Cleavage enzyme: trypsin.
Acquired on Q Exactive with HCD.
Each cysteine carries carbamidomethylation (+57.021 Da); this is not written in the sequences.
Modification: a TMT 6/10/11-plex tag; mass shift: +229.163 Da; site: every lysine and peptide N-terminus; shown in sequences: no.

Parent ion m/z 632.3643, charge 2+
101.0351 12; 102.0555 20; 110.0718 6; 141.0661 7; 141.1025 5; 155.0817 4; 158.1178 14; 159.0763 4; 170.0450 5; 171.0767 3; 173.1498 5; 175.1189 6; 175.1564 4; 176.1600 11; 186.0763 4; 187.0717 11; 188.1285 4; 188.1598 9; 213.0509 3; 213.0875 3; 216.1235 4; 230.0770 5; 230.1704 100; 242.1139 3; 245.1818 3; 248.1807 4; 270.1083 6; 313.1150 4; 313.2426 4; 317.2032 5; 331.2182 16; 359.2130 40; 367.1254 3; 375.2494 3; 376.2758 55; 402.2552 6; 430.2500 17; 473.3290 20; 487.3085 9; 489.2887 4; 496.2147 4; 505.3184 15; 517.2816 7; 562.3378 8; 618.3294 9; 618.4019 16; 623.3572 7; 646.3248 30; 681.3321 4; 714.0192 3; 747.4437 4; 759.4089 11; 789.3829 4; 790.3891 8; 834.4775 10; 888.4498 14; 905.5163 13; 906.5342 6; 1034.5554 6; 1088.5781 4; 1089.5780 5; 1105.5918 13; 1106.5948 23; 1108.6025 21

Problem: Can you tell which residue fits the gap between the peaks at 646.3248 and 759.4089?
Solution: Difference 113.0841, in line with leucine or isoleucine (L/I) (residue mass 113.0841).

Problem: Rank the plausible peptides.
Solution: EASELEK [very high, 99%]

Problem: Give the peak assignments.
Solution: 376.2758 y1 | 505.3184 y2 | 618.4019 y3 | 747.4437 y4 | 834.4775 y5 | 905.5163 y6 | 359.2130 b1 | 430.2500 b2 | 517.2816 b3 | 646.3248 b4 | 759.4089 b5 | 888.4498 b6 | 487.3085 y2-H2O | 331.2182 a1 | 402.2552 a2 | 489.2887 a3 | 618.3294 a4 | 623.3572 parent-H2O(2+) | 102.0555 Imm-E | 230.1704 whole tag

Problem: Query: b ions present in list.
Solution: b1, b2, b3, b4, b5 and b6.

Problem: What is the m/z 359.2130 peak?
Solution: The peak at m/z 359.2130 is the ion b1, which here means the first residue (E), charge 1+.

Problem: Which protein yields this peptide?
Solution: Zinc finger protein 512 (Znf512, Q69Z99), residues 281 to 287; it is shared, with other genes numbering 1.